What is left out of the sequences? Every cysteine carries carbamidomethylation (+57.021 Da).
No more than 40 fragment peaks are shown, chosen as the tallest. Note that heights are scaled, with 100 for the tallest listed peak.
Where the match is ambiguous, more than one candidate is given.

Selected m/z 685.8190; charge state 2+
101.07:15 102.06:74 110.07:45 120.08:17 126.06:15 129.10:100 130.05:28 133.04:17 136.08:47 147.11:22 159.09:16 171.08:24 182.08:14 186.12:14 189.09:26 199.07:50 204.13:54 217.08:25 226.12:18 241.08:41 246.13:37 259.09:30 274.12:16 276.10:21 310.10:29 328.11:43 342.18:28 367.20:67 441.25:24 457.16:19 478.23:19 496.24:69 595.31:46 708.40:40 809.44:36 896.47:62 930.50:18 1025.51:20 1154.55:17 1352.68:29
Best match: ESEESTLVEYGK [0.99]
PTMs: none
Calculated mass: 1369.6249 Da
Mass error: -1.1 ppm
Share of listed intensity explained: 69%
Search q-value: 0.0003
Protein: MACPF domain-containing protein (NEMVEDRAFT_v1g204809, A7S0A0)
Neutral mass: 1369.623 Da
Residues the ladder does not order: E1-S2
Fragment assignments:
102.06,a1
129.10,y1-H2O
136.08,imm. Y
147.11,y1
186.12,y2-H2O
189.09,a2
199.07,b2-H2O
204.13,y2
217.08,b2
241.08,internal EE-H2O
259.09,internal EE
328.11,b3-H2O
367.20,y3
457.16,b4-H2O
478.23,y4-H2O
496.24,y4
595.31,y5
708.40,y6
809.44,y7
896.47,y8
1025.51,y9
1154.55,y10

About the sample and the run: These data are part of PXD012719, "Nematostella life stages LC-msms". The biological source of the sample is Nematostella vectensis. Enzymatic digestion was performed using trypsin. Data acquired on Q Exactive. These are deconvoluted peaks, so an ion of higher charge, the precursor included, can appear at its 1+ m/z.